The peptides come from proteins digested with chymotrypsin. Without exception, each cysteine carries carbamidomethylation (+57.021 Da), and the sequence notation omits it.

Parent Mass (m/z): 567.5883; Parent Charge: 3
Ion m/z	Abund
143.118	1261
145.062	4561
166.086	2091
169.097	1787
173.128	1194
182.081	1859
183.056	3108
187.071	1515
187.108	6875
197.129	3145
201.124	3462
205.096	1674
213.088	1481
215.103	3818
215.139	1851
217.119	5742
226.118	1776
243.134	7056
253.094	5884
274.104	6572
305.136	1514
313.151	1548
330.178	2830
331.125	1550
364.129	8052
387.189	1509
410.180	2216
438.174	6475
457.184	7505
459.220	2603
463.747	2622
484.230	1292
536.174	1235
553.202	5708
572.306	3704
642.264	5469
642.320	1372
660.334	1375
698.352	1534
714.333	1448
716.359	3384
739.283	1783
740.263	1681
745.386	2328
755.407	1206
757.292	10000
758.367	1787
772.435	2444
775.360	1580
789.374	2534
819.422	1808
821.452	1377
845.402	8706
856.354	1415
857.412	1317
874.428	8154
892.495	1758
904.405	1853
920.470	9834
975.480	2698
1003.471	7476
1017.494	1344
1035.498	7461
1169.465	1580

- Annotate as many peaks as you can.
    145.062 b2+
  205.096 y1+
  274.104 b3+
  330.178 int KSN
  331.125 int SNE
  387.189 b4+
  438.174 int DGQH
  457.184 y3+
  459.220 int KSNE
  642.264 y5+
  698.352 b7-H2O+
  714.333 y12++
  716.359 b7+
  739.283 y6-H2O+
  740.263 y6-NH3+
  757.292 y6+
  845.402 b8+
  856.354 y7+

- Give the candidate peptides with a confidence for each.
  {"SGEIKSNEVDGQHDW": "99%"}

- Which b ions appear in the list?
  b2, b3, b4, b7 and b8.

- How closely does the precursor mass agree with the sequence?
  From the calculated m/z, 567.5885, an error of -0.4 ppm follows.

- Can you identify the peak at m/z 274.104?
  The peak at m/z 274.104 is assigned to b3+, which represents the first 3 residues (SGE), charge 1+.

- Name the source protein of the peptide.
  EndoU domain-containing protein (endu-2, Q9GYM9), residues 458 to 472.